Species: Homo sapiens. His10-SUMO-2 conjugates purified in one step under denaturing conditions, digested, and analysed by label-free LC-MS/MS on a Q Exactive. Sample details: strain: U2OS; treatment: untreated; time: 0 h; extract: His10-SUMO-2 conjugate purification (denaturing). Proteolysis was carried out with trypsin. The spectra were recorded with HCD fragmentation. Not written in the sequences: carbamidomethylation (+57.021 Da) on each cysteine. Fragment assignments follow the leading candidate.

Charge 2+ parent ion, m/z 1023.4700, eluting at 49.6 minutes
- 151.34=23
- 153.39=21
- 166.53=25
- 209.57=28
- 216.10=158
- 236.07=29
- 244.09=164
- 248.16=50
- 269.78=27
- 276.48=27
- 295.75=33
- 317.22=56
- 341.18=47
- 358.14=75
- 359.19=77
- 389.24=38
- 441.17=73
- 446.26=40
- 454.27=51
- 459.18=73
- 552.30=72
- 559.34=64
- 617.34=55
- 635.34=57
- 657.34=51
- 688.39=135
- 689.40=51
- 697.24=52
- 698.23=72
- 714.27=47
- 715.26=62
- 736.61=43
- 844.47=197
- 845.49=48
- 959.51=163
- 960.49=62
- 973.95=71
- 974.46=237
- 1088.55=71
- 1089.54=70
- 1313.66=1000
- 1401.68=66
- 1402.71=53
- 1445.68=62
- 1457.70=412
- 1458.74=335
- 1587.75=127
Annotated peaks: 317.22 (y(3)+), 446.26 (y(4)+), 559.34 (y(5)+), 688.39 (y(6)+), 844.47 (y(8)+), 959.51 (y(9)+), 1088.55 (y(10)+), 1313.66 (y(12)+), 657.34 (y(12)++), 1457.70 (y(14)+), 244.09 (b(2)+), 358.14 (b(3)+), 459.18 (b(4)+), 441.17 (b(4)-H2O+), 714.27 (b(7)-H2O+), 715.26 (b(7)-NH3+), 216.10 (a(2)+)
ID: NENTEGSPQEDGVELEGLK at M+1 (confidence 90%)
Molecular formula: C83H133N23O37
Calculated mass: 2043.9233 Da
Bonds covered: 12 of 18
Precursor neutral mass: 2044.925 Da (M+1 peak)
Order not fixed by the main ion series: N1-E2, G6-S7, P8-Q9, G12-V13, G17-K19